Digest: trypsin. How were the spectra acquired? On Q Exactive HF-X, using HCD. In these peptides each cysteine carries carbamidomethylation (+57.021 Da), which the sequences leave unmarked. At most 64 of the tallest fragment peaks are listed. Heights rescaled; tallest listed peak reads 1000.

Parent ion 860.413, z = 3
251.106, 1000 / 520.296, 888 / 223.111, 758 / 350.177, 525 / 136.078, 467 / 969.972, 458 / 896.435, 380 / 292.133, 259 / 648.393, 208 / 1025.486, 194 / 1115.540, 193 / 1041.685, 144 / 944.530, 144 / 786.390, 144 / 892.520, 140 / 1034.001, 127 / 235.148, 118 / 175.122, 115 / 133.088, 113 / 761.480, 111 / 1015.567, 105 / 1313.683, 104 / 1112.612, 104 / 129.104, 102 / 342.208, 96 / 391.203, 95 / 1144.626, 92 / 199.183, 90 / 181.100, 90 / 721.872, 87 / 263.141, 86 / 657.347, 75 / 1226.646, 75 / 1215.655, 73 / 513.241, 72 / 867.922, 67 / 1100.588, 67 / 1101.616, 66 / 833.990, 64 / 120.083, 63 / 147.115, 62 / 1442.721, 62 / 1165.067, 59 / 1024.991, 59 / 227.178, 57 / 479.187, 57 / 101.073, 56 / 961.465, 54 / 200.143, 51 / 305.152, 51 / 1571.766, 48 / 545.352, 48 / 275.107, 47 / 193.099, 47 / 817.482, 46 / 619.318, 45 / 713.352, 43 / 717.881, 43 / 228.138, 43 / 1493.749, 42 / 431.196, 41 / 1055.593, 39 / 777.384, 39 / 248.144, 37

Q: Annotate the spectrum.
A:
y1 +R	175.122
y4 +PFT	520.296
y5 +K	648.393
y6 +L	761.480
y7 +M	892.520
y8 +Y	1055.593
y9 +G	1112.612
y10 +N	1226.646
y11 +S	1313.683
y11²⁺	657.347
y12 +E	1442.721
y12²⁺	721.872
y13 +E	1571.766
y13²⁺	786.390
y14²⁺ +Y	867.922
y15²⁺ +G	896.435
y16²⁺ +F	969.972
y17²⁺ +Q	1034.001
y18²⁺ +Y	1115.540
y19²⁺ +V	1165.067
b2 +SY	251.106
b3 +V	350.177
b4 +Y	513.241
y12-NH3²⁺	713.352
y13-H2O²⁺	777.384
y16-NH3²⁺	961.465
y17-H2O²⁺	1024.991
y17-NH3²⁺	1025.486
a2	223.111
int(YV-CO)	235.148
int(YV)	263.141
int(YQ)	292.133
int(VYQ)	391.203
int(GYEE)	479.187
Imm-Q	101.073
Imm-F	120.083
Imm-Y	136.078

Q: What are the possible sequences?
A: SYVYQFGYEESNGYMLKPFTR, 99%